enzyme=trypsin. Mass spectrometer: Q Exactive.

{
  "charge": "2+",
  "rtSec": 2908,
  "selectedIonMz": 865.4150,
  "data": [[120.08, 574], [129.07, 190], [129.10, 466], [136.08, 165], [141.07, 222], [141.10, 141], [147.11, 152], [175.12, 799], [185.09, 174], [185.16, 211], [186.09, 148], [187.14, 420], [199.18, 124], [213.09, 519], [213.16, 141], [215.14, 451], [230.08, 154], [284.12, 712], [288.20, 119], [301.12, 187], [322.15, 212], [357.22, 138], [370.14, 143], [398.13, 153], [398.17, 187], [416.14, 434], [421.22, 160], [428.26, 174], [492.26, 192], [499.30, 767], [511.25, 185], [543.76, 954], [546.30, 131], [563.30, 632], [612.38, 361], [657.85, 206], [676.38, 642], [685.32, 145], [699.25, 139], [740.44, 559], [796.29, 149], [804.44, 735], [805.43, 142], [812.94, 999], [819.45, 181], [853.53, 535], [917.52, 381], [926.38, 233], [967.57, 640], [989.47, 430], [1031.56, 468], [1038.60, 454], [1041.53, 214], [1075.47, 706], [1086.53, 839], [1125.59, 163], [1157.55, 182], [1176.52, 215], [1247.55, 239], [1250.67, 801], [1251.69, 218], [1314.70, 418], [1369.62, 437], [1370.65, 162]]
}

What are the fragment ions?
129.07 (b2), 175.12 (y1), 186.09 (b3), 230.08 (GGD internal), 284.12 (PDA internal), 301.12 (b4), 322.15 (y2), 357.22 (y3-CH4SO), 398.13 (b5-H2O), 416.14 (b5), 421.22 (y3), 428.26 (y4-CH4SO), 492.26 (y4), 499.30 (y5-CH4SO), 511.25 (PDANL internal), 563.30 (y5), 612.38 (y6-CH4SO), 657.85 (y12 2+), 676.38 (y6), 699.25 (b8), 740.44 (y7-CH4SO), 804.44 (y7), 853.53 (y8-CH4SO), 917.52 (y8), 926.38 (b10), 967.57 (y9-CH4SO), 1031.56 (y9), 1038.60 (y10-CH4SO), 1314.70 (y12)

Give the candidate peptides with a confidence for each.
AGGDDPDANLQLAAVM[Oxidation]R
Confidence: high

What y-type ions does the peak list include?
y1, y2, y3, y4, y5, y6, y7, y8, y9 and y12.

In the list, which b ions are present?
b2, b3, b4, b5, b8 and b10.